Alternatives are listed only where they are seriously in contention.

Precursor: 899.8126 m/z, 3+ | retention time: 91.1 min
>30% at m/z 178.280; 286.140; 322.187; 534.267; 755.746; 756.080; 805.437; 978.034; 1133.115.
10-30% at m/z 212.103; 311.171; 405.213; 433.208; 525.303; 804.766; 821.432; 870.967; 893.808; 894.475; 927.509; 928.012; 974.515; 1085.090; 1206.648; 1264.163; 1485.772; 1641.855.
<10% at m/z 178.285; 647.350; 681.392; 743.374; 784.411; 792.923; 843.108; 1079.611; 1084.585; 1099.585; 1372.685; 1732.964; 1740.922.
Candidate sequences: {"GLDFPNVTLVGVLSADTTLHIPDFR": "99%"}
Modifications: none
Theoretical neutral mass: 2696.4174 Da
Intensity explained: 70%
Bond coverage: 16 of 24
Source protein: Replication restart protein PriA (priA, P94461)
Species: Bacillus subtilis
Precursor neutral mass: 2696.416 Da
Order taken from the database: G1-L2, N6-V7, S14-D16, T17-L19, P22-D23, F24-R25
Annotation: 1133.115 = y21^2+, 286.140 = b3, 978.034 = y18^2+, 322.187 = y2, 534.267 = y4, 405.213 = a4, 433.208 = b4, 928.012 = y17^2+ isotope, 311.171 = int. PNV, 893.808 = precursor-18^3+, 821.432 = y15^2+, 1264.163 = y23^2+, 1085.090 = y20^2+ isotope, 804.766 = y22^3+, 870.967 = y16^2+, 1485.772 = y13, 212.103 = int. PN, 927.509 = y17^2+, 1641.855 = y15, 525.303 = int. PNVTL, 1206.648 = y22^2+, 647.350 = y5, 743.374 = b7, 784.411 = y6, 792.923 = y14^2+, 1740.922 = y16, 1084.585 = y20^2+, 1099.585 = y9, 1372.685 = y12, 843.108 = y23^3+

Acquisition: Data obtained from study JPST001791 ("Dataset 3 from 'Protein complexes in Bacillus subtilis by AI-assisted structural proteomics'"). Source species: Bacillus subtilis subsp. subtilis str. 168. Sample conditions: strain: 168; material: cells, soluble proteome; treatment: in-cell crosslinking with DSSO; extract: crosslinked peptides enriched by cation exchange and size exclusion chromatography. The protein sample was treated with trypsin for digestion. Acquisition was done on Orbitrap Fusion Lumos.